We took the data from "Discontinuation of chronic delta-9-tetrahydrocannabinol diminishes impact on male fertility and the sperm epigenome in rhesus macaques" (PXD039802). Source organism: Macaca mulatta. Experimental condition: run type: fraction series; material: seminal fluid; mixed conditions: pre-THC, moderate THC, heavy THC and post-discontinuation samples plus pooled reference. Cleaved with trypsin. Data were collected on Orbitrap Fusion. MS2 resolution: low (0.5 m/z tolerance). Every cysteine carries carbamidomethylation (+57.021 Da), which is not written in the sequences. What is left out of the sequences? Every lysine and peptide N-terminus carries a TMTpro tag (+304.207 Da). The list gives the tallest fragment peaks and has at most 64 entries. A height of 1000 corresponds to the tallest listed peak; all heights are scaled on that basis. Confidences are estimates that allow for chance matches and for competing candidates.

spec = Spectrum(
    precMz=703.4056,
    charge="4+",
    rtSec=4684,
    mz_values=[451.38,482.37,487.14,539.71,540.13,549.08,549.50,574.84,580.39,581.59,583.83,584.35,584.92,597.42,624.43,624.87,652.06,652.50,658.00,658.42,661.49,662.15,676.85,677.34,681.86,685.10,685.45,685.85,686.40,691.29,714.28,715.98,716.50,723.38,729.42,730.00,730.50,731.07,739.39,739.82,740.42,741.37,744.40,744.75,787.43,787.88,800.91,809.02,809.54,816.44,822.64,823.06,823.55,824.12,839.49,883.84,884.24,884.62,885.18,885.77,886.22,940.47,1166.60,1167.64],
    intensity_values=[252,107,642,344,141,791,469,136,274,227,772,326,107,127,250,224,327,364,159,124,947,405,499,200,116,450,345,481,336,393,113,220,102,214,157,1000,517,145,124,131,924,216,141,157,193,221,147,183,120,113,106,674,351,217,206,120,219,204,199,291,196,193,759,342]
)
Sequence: KLIMVQHWPETVCEK, 0.99
Molecular formula: C109[13C]21H211N25[15N]6O32S2
Theoretical neutral mass: 2809.5804 Da
Precursor mass error: +4.6 ppm
Explained intensity: 50%
Cleavages seen: 10 of 14
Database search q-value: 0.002
Protein: Ribonuclease T2 (RNASET2, F7ASF6)
Species: Macaca mulatta
Residues whose order the peaks leave open: K1-I3, M4-V5, P9-E10
Peak identities: 730.00 b7²⁺, 661.49 b6²⁺, 740.42 y3, 549.08 b8³⁺, 583.83 y7²⁺, 1166.60 y7, 823.06 b8²⁺, 487.14 b7³⁺, 676.85 y8²⁺, 691.29 b12³⁺, 1167.64 y7 13C, 580.39 y2, 451.38 y1, 741.37 y3 13C, 723.38 y3-NH3, 839.49 y4, 940.47 y5, 540.13 y10³⁺, 597.42 b5²⁺, 809.54 y10²⁺, 482.37 b3²⁺, 822.64 a2